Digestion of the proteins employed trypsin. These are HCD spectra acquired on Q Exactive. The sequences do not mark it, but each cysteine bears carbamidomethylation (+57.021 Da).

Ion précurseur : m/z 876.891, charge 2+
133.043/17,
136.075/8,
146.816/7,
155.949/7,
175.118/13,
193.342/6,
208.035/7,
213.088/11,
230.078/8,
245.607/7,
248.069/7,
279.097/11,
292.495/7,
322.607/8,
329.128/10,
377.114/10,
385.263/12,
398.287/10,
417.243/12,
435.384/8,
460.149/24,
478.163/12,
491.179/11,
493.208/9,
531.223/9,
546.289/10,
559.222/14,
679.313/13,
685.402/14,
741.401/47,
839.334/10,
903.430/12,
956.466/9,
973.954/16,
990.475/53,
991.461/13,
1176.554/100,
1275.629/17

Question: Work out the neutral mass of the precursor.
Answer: Neutral mass: 1751.767 Da; formula: (m/z − 1.00728) × 2.

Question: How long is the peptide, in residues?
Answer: Residue count: 14.

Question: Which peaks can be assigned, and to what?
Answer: y1 +R at 175.118 | y3 +IE at 417.243 | y4 +E at 546.289 | y7 +EEV at 903.430 | y8 +S at 990.475 | y9 +W at 1176.554 | y10 +V at 1275.629 | b2 +ND at 230.078 | b3 +M[Oxidation] at 377.114 | b4 +T at 478.163 | b4-H2O at 460.149 | b5-H2O at 559.222

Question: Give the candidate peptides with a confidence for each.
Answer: NDM[Oxidation]TVWSEEVEIER 99%